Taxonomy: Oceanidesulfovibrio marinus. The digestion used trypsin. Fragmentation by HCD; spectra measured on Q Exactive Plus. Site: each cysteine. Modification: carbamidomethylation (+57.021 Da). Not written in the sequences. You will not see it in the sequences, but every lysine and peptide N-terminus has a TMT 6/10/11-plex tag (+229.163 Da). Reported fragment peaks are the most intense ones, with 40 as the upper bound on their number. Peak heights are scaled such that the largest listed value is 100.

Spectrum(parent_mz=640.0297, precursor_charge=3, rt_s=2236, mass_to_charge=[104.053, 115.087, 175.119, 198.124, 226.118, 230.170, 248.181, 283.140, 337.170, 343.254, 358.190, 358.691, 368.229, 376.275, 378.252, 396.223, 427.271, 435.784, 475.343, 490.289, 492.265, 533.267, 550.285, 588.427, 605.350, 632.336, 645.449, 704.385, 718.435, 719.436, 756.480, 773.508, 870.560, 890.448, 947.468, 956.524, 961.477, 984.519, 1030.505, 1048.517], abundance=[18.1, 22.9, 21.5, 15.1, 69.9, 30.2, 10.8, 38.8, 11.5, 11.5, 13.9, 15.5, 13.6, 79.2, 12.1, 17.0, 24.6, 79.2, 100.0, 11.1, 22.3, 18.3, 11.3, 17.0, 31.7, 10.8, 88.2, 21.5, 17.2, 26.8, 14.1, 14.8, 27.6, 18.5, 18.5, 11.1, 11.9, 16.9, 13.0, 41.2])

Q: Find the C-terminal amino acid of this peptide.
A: Lysine, i.e. K.

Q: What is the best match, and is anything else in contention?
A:
- IM[Oxidation]VDADGTPQGIVK, 99%

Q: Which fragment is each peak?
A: 104.053 immonium M; 198.124 PQ-CO internal; 226.118 PQ internal; 230.170 cleaved tag; 283.140 PQG internal; 343.254 b1; 376.275 y1; 396.223 PQGI internal; 427.271 y6-NH3^2; 435.784 y6^2; 475.343 y2; 490.289 b2; 588.427 y3; 645.449 y4; 704.385 b4; 756.480 y5-NH3; 773.508 y5; 870.560 y6; 890.448 b6; 947.468 b7; 984.519 b8-CH4SO; 1030.505 b8-H2O; 1048.517 b8

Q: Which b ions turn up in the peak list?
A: b1, b2, b4, b6, b7 and b8.